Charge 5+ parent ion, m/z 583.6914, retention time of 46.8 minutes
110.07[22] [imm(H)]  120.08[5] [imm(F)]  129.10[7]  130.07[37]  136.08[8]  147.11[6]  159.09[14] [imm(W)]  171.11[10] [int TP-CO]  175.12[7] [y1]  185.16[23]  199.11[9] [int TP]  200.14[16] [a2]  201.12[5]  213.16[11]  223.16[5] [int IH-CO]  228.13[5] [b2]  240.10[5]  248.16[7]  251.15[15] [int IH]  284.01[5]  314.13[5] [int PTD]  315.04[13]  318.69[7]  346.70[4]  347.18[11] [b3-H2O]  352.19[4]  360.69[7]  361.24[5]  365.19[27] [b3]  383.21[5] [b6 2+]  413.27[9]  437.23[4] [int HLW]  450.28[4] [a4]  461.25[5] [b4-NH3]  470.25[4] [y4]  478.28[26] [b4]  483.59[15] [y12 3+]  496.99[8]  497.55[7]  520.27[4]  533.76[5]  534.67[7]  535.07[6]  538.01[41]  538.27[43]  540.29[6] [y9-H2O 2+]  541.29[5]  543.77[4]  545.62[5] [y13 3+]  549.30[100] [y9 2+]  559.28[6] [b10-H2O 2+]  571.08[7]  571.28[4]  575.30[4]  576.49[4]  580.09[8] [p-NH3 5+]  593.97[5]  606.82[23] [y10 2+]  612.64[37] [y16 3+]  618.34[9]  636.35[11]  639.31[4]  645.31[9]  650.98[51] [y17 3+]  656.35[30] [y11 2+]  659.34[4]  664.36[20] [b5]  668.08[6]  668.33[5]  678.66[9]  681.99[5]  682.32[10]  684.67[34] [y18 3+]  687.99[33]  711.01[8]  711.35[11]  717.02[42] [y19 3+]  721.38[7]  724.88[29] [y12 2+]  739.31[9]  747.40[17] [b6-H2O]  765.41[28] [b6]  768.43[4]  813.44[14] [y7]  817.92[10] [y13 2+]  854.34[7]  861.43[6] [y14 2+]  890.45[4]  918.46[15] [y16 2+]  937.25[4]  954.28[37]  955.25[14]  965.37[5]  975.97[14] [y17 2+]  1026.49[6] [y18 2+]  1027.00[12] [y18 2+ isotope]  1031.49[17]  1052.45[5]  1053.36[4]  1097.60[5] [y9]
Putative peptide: NIHLWTPTDGGSWHVDQRPFVGHTR via the M+1 peak
Match probability: 90%
PTMs: none
Elemental formula: C131H189N41O36
Taxon: Homo sapiens
Residues whose order the peaks leave open: N1-I2, Q17-R18, P19-V21, G22-T24

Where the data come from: The biological material was derived from Homo sapiens. Cleaved with trypsin. Fragmentation was carried out by HCD.